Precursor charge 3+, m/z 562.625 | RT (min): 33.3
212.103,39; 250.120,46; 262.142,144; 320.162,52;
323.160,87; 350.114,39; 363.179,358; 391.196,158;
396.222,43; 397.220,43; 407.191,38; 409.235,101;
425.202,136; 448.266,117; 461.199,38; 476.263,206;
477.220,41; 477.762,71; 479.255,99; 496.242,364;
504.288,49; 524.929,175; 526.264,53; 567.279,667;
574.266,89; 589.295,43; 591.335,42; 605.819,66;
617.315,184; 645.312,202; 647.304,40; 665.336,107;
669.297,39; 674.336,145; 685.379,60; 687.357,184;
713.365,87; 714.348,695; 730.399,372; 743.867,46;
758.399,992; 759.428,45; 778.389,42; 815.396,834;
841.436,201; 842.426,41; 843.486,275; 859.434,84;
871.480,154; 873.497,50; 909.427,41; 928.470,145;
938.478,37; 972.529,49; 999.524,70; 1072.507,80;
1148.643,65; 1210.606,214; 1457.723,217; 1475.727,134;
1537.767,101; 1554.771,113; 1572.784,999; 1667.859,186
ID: LPQHPNALTFAAYDK, probability 99%
Modifications: none; Intensity explained: 80%; Bonds covered: 12 of 14; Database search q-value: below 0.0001; From protein: L-serine dehydratase (CCNA_03206, A0A0H3CB11); Position in protein: 121-135; Observed mass: 1684.853 Da
Fragment assignments: 1572.784: y14, 758.399: b7, 815.396: y7, 714.348: y6, 567.279: y5, 730.399: a7, 496.242: y4, 363.179: internal PQH, 843.486: a8, 1457.723: y13-18, 1210.606: y11, 476.263: b4, 645.312: internal PQHPNA, 687.357: b6, 524.929: y14^3, 391.196: internal TFAA, 871.480: b8, 674.336: y12^2, 928.470: y8, 262.142: y2, 425.202: y3, 1475.727: y13, 448.266: a4, 1554.771: y14-18, 665.336: y12-18^2, 477.762: b9-18^2, 999.524: y9, 605.819: y11^2, 320.162: internal TFA, 972.529: b9, 396.222: internal PNAL, 778.389: y14-17^2, 477.220: internal QHPN, 212.103: internal PN, 407.191: y3-18

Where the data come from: In terms of species, the sample is from Caulobacter vibrioides NA1000. Protein cleavage by trypsin. Spectrometer: timsTOF Pro.